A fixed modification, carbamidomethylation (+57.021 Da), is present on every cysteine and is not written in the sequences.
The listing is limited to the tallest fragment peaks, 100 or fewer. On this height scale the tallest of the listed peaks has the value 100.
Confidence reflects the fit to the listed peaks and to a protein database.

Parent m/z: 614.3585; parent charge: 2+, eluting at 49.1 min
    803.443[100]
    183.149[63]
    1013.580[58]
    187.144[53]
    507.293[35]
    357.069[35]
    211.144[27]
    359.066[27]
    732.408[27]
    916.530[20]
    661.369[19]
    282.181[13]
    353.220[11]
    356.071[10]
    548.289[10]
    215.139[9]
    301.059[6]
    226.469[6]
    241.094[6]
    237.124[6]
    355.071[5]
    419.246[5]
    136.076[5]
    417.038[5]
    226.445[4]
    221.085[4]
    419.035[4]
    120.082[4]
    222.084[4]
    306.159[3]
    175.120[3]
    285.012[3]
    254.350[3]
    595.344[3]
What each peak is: 175.120 y(1); 183.149 int LP-CO; 187.144 a(2); 211.144 int LP; 215.139 b(2); 282.181 int PIA; 306.159 y(2); 353.220 int PIAA; 419.246 y(3); 507.293 y(9)++; 548.289 y(4); 595.344 int PIAAIE; 661.369 y(5); 732.408 y(6); 803.443 y(7); 916.530 y(8); 1013.580 y(9)
First choice: TLPIAAIEIMR, probability 99%
PTMs: none | Chemical formula: C55H98N14O15S | Precursor mass error: -2.6 ppm | Intensity explained: 77% | Order taken from the database: T1-L2

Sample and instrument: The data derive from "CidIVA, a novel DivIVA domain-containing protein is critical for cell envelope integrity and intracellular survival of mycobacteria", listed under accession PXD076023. Sample details: organism: Mycobacterium smegmatis; material: cell lysate immunoprecipitate; treatment: anti-FLAG pull-down; time: 12 h growth. The protease here was trypsin. Instrument and fragmentation method: orbitrap, HCD.